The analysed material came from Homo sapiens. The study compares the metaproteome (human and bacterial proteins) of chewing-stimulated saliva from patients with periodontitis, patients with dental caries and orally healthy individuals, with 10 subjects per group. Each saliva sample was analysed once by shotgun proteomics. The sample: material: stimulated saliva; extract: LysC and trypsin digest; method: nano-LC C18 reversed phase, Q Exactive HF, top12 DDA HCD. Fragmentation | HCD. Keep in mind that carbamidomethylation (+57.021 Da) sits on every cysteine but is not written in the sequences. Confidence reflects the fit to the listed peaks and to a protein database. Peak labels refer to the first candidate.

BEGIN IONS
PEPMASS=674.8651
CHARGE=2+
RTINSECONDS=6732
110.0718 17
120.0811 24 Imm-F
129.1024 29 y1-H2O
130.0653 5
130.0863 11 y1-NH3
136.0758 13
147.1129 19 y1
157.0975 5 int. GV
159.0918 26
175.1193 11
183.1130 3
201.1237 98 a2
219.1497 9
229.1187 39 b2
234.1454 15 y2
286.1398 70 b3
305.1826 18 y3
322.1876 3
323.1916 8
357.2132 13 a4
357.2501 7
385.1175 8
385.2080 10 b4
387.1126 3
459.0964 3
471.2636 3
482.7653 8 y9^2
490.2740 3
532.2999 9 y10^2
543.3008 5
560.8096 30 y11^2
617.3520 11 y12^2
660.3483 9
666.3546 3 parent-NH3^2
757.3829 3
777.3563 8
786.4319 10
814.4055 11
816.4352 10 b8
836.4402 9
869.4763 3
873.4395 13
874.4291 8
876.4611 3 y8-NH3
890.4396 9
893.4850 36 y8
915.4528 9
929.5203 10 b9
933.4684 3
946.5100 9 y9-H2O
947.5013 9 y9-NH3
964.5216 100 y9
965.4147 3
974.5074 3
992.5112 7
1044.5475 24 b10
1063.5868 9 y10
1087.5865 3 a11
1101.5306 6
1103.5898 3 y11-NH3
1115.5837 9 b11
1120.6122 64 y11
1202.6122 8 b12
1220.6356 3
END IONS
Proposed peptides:
  DIGVAGFRLDASK 50%
  DIGVAGFRIDASK 50%
I/L variants: identical fragment masses.
Measured neutral mass: 1347.716 Da